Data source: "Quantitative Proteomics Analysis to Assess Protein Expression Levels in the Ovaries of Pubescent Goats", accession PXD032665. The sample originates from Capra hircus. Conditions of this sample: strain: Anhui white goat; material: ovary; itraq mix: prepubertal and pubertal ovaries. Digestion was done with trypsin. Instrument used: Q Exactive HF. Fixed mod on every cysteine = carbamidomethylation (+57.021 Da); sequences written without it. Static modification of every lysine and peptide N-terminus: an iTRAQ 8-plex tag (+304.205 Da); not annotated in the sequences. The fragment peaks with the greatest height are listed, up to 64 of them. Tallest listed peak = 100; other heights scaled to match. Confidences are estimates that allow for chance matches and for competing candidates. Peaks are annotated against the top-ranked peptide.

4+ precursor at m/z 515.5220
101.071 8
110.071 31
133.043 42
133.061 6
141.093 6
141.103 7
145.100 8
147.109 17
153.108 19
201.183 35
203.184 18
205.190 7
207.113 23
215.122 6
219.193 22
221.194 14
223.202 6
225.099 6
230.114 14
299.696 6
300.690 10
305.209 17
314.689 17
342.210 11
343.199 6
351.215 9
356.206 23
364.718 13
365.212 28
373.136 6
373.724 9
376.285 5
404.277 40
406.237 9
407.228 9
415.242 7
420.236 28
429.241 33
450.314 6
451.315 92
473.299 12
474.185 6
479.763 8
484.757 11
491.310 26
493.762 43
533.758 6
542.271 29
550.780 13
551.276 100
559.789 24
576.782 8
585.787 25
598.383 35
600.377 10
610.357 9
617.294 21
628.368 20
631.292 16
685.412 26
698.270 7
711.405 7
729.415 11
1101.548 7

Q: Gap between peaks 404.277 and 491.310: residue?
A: The two peaks differ by 87.033; this matches serine (S), residue mass 87.032.

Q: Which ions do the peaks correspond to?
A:
451.32 y1 +K
598.38 y2 +F
299.70 y2^2
685.41 y3 +S
479.76 y5^2 +CL
404.28 b1 +V
491.31 b2 +S
628.37 b3 +H
314.69 b3^2
729.42 b4 +T
365.21 b4^2
429.24 b5^2 +Q
493.76 b6^2 +E
1101.55 b7 +D
551.28 b7^2
631.29 b8^2 +C
473.30 b2-H2O
610.36 b3-H2O
711.41 b4-H2O
356.21 b4-H2O^2
420.24 b5-H2O^2
484.76 b6-H2O^2
542.27 b7-H2O^2
376.29 a1
600.38 a3
225.10 SH internal
230.11 TQ internal
373.14 QED internal
101.07 Imm-Q
110.07 Imm-H
133.04 Imm-C(cam)
305.21 intact tag

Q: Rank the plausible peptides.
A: VSHTQEDCLSFK
Estimated confidence: very strong